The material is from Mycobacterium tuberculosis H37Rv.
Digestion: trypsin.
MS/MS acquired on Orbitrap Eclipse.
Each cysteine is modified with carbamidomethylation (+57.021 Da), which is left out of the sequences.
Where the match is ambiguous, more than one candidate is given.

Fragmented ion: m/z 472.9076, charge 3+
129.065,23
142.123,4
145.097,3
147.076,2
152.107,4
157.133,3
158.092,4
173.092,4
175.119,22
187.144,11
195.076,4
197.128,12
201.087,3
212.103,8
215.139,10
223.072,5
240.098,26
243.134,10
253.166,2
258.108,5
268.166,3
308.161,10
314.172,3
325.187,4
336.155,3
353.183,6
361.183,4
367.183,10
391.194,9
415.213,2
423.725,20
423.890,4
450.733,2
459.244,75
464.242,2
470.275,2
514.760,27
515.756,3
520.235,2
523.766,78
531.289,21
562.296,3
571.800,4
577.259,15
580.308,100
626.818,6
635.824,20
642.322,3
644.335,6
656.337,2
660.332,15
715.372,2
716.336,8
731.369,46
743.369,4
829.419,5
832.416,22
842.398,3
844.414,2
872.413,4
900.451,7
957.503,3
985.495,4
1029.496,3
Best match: EQLEALRGESER (0.99)
Precursor mass error: +0.4 ppm | Share of listed intensity explained: 65% | Bonds covered: 10 of 11 | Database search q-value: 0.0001 | Protein: Chaperone protein ClpB (clpB, P9WPD1) | Location: 478-489 | Stretches of unproven order: S10-E11
Peak assignments: 158.092 = y1-NH3; 173.092 = internal EA-CO; 175.119 = y1; 201.087 = internal EA; 215.139 = internal LE-CO; 240.098 = b2-H2O; 243.134 = internal LE; 258.108 = b2; 314.172 = internal LEA; 353.183 = b3-H2O; 367.183 = y6²⁺; 391.194 = y3; 415.213 = y7-NH3²⁺; 423.725 = y7²⁺; 450.733 = y8-NH3²⁺; 459.244 = y8²⁺; 470.275 = internal EALR; 514.760 = y9-H2O²⁺; 520.235 = y4; 523.766 = y9²⁺; 577.259 = y5; 580.308 = y10²⁺; 635.824 = y11-NH3²⁺; 644.335 = y11²⁺; 716.336 = y6-NH3; 829.419 = y7-NH3; 900.451 = y8-NH3; 1029.496 = y9-NH3